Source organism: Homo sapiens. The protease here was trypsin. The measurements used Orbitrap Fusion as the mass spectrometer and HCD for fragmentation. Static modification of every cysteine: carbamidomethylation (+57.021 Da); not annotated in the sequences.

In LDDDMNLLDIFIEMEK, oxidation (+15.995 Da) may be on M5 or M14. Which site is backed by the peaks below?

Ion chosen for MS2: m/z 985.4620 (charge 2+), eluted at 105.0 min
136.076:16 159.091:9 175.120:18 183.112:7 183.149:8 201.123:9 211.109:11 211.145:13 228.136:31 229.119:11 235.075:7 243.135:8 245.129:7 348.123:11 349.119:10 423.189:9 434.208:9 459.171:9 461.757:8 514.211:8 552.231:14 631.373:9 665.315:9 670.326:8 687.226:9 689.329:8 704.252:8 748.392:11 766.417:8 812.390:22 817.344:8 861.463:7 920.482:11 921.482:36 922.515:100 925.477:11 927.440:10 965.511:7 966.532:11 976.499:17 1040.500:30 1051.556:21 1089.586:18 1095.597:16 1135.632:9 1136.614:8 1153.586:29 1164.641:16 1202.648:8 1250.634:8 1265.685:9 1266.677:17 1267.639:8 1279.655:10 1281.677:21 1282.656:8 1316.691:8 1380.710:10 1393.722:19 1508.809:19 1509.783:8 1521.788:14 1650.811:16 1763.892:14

With the modification on M14 there is a fit to y6+ at 812.390, y8+ at 1040.500 and y9+ at 1153.586; with it on M5 there is not. The peptide is LDDDMNLLDIFIEM[+15.9949]EK, with the modification on M14.

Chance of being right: 99%
Peak assignments: 423.189 y3+, 552.231 y4+, 665.315 y5+, 812.390 y6+, 925.477 y7+, 1040.500 y8+, 1153.586 y9+, 1266.677 y10+, 1380.710 y11+, 229.119 b2+, 459.171 b4+, 704.252 b6+, 817.344 b7+, 748.392 y6-CH4SO+, 976.499 y8-CH4SO+, 1089.586 y9-CH4SO+, 211.109 b2-H2O+, 687.226 b6-NH3+, 201.123 a2+